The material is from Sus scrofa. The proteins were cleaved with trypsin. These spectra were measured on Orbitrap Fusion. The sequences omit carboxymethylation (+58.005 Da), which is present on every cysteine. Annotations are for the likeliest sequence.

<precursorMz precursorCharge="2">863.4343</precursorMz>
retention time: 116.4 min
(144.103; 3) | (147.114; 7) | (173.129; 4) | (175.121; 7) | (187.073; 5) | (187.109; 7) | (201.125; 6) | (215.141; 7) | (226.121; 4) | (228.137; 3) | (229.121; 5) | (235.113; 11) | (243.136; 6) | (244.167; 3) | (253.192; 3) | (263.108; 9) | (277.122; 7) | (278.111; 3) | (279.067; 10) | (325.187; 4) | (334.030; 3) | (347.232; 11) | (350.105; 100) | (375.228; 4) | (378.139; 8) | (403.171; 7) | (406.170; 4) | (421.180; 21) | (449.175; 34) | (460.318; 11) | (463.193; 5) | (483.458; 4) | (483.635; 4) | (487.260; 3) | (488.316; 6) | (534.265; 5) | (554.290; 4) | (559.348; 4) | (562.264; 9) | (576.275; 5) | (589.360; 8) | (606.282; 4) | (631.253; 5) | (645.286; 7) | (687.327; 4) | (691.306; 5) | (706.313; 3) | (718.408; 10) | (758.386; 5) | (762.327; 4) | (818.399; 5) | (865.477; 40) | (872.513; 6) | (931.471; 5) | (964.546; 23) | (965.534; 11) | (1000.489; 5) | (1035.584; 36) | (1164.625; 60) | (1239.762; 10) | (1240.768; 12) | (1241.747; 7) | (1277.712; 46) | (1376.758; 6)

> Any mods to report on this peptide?
Yep: dioxidation on M3.

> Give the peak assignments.
y1 +K 147.114 | y3 +SL 347.232 | y4 +L 460.318 | y5 +E 589.360 | y6 +E 718.408 | y7 +F 865.477 | y8 +V 964.546 | y9 +A 1035.584 | y10 +E 1164.625 | y11 +I 1277.712 | b2 +AD 187.073 | b3 +M[+31.9898] 350.105 | b4 +V 449.175 | b5 +I 562.264 | b6 +E 691.306 | a4 421.180 | a5 534.265 | internal LS-CO 173.129 | internal LS 201.125 | internal IE-CO 215.141 | internal M[+31.9898]V-CO 235.113 | internal IE 243.136 | internal M[+31.9898]V 263.108 | internal FE 277.122 | internal DM[+31.9898] 279.067 | internal DM[+31.9898]V 378.139

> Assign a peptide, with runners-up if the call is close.
ADM[+31.9898]VIEAVFEELSLK 90%

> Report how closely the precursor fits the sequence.
The m/z calculates to 863.4344, so the error is -0.1 ppm.

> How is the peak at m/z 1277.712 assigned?
m/z 1277.712 is due to y11, that is, the last 11 residues (IEAVFEELSLK), charge 1+.

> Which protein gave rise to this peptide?
Trifunctional enzyme subunit alpha, mitochondrial (HADHA, Q29554), residues 441 to 455; number of other genes with the same peptide: 18.

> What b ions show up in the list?
b2, b3, b4, b5 and b6.